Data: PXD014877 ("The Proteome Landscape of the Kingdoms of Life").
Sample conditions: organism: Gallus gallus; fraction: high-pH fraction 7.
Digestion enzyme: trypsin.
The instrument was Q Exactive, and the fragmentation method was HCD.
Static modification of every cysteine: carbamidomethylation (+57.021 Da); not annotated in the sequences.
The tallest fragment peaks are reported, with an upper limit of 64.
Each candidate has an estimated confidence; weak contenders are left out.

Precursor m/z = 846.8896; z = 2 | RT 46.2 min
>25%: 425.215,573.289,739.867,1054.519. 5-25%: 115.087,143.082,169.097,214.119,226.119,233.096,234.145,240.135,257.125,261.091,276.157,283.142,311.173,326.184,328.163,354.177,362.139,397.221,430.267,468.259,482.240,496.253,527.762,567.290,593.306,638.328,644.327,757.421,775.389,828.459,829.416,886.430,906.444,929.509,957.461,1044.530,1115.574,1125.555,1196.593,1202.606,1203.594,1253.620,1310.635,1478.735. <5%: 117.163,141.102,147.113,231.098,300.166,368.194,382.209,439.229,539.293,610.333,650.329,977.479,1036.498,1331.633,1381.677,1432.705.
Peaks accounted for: y1 147.11, y2 234.15, y4 430.27, y7 757.42, y8 828.46, y9 929.51, y10 1044.53, y11 1115.57, y12 1202.61, y13 1331.63, y14 1432.71, b2 261.09, b3 362.14, a2 233.10
Top hit: METESADTAAQQPVSK, 0.99
PTMs: none
Elemental formula: C68H113N19O29S
Share of listed intensity explained: 17%
Bond coverage: 11 of 15
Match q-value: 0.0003
Organism: Gallus gallus
Residues whose order the peaks leave open: M1-E2, A10-Q12, P13-V14